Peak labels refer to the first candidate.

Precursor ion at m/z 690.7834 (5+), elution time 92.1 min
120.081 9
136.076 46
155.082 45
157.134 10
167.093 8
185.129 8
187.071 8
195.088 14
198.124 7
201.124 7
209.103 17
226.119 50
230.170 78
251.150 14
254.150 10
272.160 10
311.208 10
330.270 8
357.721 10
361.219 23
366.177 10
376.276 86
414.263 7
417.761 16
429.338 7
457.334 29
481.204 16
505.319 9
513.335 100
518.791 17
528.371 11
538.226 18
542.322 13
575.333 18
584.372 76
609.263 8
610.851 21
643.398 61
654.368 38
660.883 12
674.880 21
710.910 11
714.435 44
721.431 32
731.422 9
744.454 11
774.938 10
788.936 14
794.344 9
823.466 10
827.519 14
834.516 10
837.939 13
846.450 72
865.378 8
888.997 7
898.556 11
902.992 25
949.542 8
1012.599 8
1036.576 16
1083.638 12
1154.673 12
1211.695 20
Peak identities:
376.276 → y1
513.335 → y2
584.372 → y3
721.431 → y4
361.219 → y4^2+
834.516 → y5
417.761 → y5^2+
949.542 → y6
1036.576 → y7
518.791 → y7^2+
575.333 → y8^2+
610.851 → y9^2+
654.368 → y10^2+
710.910 → y11^2+
774.938 → y13^2+
823.466 → y14^2+
457.334 → b2
528.371 → b3
643.398 → b4
714.435 → b5
357.721 → b5^2+
827.519 → b6
414.263 → b6^2+
898.556 → b7
1012.599 → b8
1083.638 → b9
542.322 → b9^2+
1154.673 → b10
1211.695 → b11
674.880 → b12^2+
731.422 → b13^2+
788.936 → b14^2+
846.450 → b15^2+
902.992 → b16^2+
837.939 → b15-NH3^2+
330.270 → a1
429.338 → a2
155.082 → int(PG)
157.134 → int(AL-CO)
167.093 → int(GH-CO)
185.129 → int(AL)
187.071 → int(AD)
195.088 → int(GH)
201.124 → int(LS)
209.103 → int(HA)
226.119 → int(PGA)
251.150 → int(HL)
254.150 → int(ALS-H2O)
272.160 → int(ALS)
366.177 → int(HLD)
481.204 → int(HLDD)
230.170 → cleaved tag
Candidates, best first:
- K(tmt)VADALANAAGHLDDLPGALSALSDLHAHK(tmt)	99%
Modifications: a TMT 6/10/11-plex tag on K1 and a TMT 6/10/11-plex tag on K30
Chemical formula: C146[13C]8H251N41[15N]2O46
Calculated mass: 3448.8832 Da
Explained intensity: 89%
Cleavages seen: 27 of 29
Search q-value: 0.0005
Measured neutral mass: 3448.881 Da
Order taken from the database: K1-V2, G18-A19

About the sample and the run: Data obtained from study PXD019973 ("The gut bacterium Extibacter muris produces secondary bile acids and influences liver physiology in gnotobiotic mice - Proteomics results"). The sample was taken from Mus musculus. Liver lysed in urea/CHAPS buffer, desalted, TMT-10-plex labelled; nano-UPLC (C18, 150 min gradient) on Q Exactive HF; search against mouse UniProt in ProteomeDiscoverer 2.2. Sample conditions: material: liver. Protease: trypsin. The experiment used Q Exactive HF as its mass spectrometer.